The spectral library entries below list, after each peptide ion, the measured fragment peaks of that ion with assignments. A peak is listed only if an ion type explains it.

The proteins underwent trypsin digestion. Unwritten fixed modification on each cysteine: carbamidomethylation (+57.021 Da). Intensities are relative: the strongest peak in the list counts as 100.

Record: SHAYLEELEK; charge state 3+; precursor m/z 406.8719
86.097  100 = L/I immonium
102.055  45 = E immonium
110.071  5 = H immonium
129.102  57 = y1-H2O
130.086  18 = y1-NH3
136.076  10 = Y immonium
147.113  23 = y1
209.104  1 = internal HA
215.139  10 = internal LE-CO
225.099  24 = b2
241.080  1 = internal EE-H2O
243.134  4 = internal LE
258.144  17 = y2-H2O
259.092  2 = internal EE
276.156  8 = y2
278.125  2 = b3-H2O
296.136  47 = b3
389.240  8 = y3
431.205  8 = a4
459.199  25 = b4
500.272  7 = y4-H2O
518.284  10 = y4
544.287  2 = a5
572.284  7 = b5
629.317  9 = y5-H2O
647.323  7 = y5
Chance of being right: 99%

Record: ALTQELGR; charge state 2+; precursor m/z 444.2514
74.060  15 = T immonium
84.045  13 = E-H2O immonium
86.096  100 = L/I immonium
101.071  7 = Q immonium
102.055  7 = E immonium
157.133  58 = a2
175.118  10 = y1
185.128  23 = b2
232.140  13 = y2
286.175  3 = b3
345.225  11 = y3
474.265  22 = y4
585.297  7 = y5-NH3
602.326  14 = y5
703.371  24 = y6
Chance of being right: 99%